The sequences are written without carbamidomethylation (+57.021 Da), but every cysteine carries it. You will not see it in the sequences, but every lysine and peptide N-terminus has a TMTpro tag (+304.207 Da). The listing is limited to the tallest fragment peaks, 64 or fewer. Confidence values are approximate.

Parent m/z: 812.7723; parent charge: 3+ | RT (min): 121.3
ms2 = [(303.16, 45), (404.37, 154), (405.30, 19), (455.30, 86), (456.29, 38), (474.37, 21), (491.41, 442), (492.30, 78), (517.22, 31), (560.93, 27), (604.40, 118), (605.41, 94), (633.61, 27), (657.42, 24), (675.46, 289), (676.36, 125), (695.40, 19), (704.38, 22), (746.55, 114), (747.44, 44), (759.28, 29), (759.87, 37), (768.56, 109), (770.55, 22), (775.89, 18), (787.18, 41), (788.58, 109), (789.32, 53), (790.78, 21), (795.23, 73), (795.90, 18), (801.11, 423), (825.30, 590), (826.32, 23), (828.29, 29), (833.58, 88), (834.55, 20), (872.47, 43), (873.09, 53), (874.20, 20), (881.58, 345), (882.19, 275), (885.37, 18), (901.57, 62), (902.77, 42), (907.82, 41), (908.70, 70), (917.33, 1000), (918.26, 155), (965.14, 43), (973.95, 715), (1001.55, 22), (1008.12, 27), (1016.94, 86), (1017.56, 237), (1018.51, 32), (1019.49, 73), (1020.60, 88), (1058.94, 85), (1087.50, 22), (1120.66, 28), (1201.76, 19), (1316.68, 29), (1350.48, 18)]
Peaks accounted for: b15^2+ (917.33), b16^2+ (973.95), b13^2+ (825.30), y4 (491.41), b14^2+ (881.58), y6 (675.46), y3 (404.37), y6 isotope (676.36), y5 (604.40), b5 (746.55), y7 (788.58), b12^2+ (768.56), b6 (833.58), b17^2+ (1016.94), y4 isotope (492.30), y8 (901.57), y2 (303.16), b5 isotope (747.44), y12 (1316.68), b8 (1120.66), b17-H2O^2+ (1008.12), y6-H2O (657.42), b7-H2O (1001.55), b11^2+ (704.38), y7-H2O (770.55), y4-NH3 (474.37), b6 isotope (834.55), y11 (1201.76), y3 isotope (405.30)
Hits:
* GLGTLSWTDDGQLLALSTQR (confident, 99%)
Bond coverage: 12 of 19
Protein: WD repeat-containing protein 19 (Wdr19, Q3UGF1)
Location: 321-340
Taxon: Mus musculus
Neutral mass: 2435.295 Da
Residues whose order the peaks leave open: G1-L5, W7-T8, D10-G11, Q19-R20

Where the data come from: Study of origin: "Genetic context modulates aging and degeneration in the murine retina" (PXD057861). organism=Mus musculus. Sample details: material: retina; mixed conditions: nine mouse strains at 4, 12 and 18 months, both sexes, plus pooled carrier channel. Proteins were subjected to digestion with trypsin. The fragmentation method was CID, and the measurements were made on Orbitrap Eclipse. Expect fragment mass errors of up to 0.5 m/z.